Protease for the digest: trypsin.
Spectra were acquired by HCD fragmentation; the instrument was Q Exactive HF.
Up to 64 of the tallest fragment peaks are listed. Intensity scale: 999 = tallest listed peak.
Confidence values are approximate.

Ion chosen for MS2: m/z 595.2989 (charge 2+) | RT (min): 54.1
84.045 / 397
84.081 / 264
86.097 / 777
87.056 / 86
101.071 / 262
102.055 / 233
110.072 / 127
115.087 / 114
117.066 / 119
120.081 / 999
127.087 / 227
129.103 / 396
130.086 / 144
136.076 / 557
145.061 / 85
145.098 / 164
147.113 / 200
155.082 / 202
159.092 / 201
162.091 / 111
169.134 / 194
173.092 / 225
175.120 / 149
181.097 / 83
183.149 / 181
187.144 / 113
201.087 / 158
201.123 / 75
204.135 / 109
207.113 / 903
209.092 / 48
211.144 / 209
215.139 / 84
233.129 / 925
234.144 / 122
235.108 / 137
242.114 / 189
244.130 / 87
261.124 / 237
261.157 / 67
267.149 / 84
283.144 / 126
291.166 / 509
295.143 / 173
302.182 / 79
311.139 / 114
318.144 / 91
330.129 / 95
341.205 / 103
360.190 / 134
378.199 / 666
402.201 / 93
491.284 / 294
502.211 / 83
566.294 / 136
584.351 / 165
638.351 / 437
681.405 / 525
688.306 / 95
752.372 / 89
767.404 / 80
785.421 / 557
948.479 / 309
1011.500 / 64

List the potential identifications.
SGPYFFISGSK, firm, 99%

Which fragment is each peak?
84.081 Imm-K-NH3, 86.097 Imm-L/I, 117.066 a2, 120.081 Imm-F, 127.087 GP-CO internal, 129.103 y1-H2O, 130.086 y1-NH3, 136.076 Imm-Y, 145.061 b2, 147.113 y1, 155.082 GP internal, 201.123 IS internal, 233.129 PY-CO internal, 234.144 y2, 242.114 b3, 261.124 PY internal, 267.149 FF-CO internal, 283.144 YF-CO internal, 291.166 y3, 295.143 FF internal, 311.139 YF internal, 318.144 GPY internal, 360.190 y4-H2O, 378.199 y4, 491.284 y5, 638.351 y6, 767.404 y7-H2O, 785.421 y7, 948.479 y8

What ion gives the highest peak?
At m/z 120.081 the ion is Imm-F, which denotes the immonium ion of phenylalanine.

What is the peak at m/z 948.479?
m/z 948.479 is identified as y8, representing the last 8 residues (YFFISGSK), charge 1+.

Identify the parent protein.
Early nodulin-like protein 13 (ENODL13, Q8LC95), residues 103 to 113.

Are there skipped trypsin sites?
Zero missed sites.